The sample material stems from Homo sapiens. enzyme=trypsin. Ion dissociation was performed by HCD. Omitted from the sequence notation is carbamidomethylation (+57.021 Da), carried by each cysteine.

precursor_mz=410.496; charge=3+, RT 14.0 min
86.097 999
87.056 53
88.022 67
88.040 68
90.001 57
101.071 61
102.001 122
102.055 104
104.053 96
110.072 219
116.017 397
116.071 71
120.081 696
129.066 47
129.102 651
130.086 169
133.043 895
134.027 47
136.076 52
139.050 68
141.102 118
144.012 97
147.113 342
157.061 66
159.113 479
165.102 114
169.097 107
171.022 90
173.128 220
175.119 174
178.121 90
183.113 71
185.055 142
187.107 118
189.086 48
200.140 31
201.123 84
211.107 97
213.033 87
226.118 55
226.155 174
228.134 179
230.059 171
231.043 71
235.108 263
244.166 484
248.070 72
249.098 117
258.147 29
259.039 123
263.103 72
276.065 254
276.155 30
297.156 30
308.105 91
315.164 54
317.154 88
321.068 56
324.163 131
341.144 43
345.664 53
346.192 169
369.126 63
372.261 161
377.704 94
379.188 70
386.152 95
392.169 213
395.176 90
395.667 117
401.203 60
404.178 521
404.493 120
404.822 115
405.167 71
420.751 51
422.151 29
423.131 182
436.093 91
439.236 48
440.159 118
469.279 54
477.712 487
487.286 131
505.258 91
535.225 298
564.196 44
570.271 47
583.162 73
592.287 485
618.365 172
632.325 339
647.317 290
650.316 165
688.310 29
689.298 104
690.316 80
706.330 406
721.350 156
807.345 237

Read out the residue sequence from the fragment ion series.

The 3+ precursor ion, m/z 410.496, has neutral mass 1228.466 Da.

The y series is read from the C-terminus and starts from water plus a proton (19.018):
y1 147.113: +128.095 = K
y2 244.166: +97.053 = P
y3 372.261: +128.095 = K
y4 487.286: +115.025 = D
y5 647.317: +160.031 = C(+57.02)
y6 807.345: +160.028 = C(+57.02)
The last y ion falls 422.13 short of MH+, which corresponds to a gap, not read here

b series from the N-terminal end, starting value H+ (1.007):
b2 276.065: +275.058 = a gap that may be C(+57.02) + D (this step gives no order)
b3 423.131: +147.066 = F
b4 583.162: +160.031 = C(+57.02)

Sequence with mass gaps: <275.058>FCCDKPK.

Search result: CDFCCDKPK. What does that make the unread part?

- C(cam)D: calculated 275.058, observed 275.058
The peptide's calculated mass is 1228.468 Da.

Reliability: very strong
Assigned peaks:
- 147.113: y1
- 244.166: y2
- 372.261: y3
- 487.286: y4
- 647.317: y5
- 324.163: y5(2+)
- 807.345: y6
- 404.178: y6(2+)
- 477.712: y7(2+)
- 535.225: y8(2+)
- 276.065: b2
- 423.131: b3
- 583.162: b4
- 129.102: y1-18
- 130.086: y1-17
- 226.155: y2-18
- 178.121: y3-17(2+)
- 469.279: y4-18
- 395.176: y6-18(2+)
- 395.667: y6-17(2+)
- 133.043: a1
- 248.070: a2
- 404.493: parent-18(3+)
- 404.822: parent-17(3+)
- 436.093: internal-CCD
- 88.040: immonium D
- 120.081: immonium F